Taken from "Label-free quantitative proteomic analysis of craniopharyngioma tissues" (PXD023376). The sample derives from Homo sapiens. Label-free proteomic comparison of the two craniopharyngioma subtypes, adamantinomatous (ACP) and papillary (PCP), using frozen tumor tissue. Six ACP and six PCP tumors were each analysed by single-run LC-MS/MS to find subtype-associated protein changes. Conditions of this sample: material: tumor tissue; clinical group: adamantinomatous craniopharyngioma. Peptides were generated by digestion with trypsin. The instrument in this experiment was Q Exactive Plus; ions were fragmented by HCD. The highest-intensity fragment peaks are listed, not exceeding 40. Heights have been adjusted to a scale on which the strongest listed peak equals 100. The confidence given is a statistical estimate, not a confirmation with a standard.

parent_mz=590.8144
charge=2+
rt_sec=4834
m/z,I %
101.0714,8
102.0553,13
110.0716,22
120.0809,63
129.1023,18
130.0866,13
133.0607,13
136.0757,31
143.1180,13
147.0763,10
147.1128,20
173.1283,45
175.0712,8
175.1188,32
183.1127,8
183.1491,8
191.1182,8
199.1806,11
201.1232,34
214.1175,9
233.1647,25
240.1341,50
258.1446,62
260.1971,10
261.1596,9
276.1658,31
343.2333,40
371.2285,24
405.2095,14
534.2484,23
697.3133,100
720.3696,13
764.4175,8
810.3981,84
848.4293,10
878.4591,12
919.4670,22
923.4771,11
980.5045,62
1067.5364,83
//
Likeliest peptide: ISGLIYEETR (99%)
Mods: none; Elemental formula: C52H85N13O18; Calculated mass: 1179.6136 Da; Precursor mass error: +0.6 ppm; Cleavages seen: 9 of 9; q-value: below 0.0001; From protein: Histone H4 (H4C1, P62805); Taxon: Homo sapiens; Measured neutral mass: 1179.614 Da
Fragment matches:
697.3133,y5
810.3981,y6
1067.5364,y9
980.5045,y8
258.1446,b3
240.1341,b3-H2O
173.1283,a2
343.2333,a4
201.1232,b2
175.1188,y1
276.1658,y2
136.0757,immonium Y
371.2285,b4
534.2484,y4
405.2095,y3
102.0553,immonium E
923.4771,y7
183.1127,b2-H2O